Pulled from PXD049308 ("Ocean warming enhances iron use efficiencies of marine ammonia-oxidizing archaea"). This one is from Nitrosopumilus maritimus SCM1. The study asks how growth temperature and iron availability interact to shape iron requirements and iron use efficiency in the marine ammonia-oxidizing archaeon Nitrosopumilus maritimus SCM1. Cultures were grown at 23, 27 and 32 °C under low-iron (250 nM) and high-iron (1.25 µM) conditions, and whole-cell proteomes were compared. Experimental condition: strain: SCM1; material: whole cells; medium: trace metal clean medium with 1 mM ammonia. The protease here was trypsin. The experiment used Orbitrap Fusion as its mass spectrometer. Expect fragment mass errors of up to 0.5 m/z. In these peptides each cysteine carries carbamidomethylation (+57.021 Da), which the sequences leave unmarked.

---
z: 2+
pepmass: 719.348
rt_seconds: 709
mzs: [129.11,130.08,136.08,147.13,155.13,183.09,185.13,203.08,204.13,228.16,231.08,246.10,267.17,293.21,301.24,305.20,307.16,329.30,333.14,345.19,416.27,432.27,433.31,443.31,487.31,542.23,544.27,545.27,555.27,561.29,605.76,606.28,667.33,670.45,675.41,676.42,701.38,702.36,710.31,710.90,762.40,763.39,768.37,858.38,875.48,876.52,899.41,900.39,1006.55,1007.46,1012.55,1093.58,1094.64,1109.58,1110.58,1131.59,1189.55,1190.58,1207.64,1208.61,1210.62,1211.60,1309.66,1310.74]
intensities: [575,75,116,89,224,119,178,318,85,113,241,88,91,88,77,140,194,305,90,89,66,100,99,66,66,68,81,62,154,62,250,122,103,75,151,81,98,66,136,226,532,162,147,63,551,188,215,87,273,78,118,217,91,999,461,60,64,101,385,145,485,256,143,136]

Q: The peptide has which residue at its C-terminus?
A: Lysine, K.

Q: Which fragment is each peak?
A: 147.13: y1 +K; 204.13: y2 +G; 305.20: y3 +T; 433.31: y4 +Q; 561.29: y5 +Q; 675.41: y6 +N; 762.40: y7 +S; 875.48: y8 +L; 1006.55: y9 +M; 1093.58: y10 +S; 1207.64: y11 +N; 231.08: b2 +VM; 345.19: b3 +N; 432.27: b4 +S; 129.11: y1-H2O; 416.27: y4-NH3; 544.27: y5-NH3; 329.30: y6-H2O 2+; 858.38: y8-NH3; 1189.55: y11-H2O; 1190.58: y11-NH3; 203.08: a2; 710.31: precursor-H2O 2+; 876.52: y8 isotope; 1007.46: y9 isotope; 1094.64: y10 isotope; 1208.61: y11 isotope

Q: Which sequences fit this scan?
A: VMNSMLSNQQTGK, 99%

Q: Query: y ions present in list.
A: y1, y2, y3, y4, y5, y6, y7, y8, y9, y10 and y11.

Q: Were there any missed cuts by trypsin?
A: It has none.

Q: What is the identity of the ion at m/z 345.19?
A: m/z 345.19 = b3; the first 3 residues (VMN), charge 1+.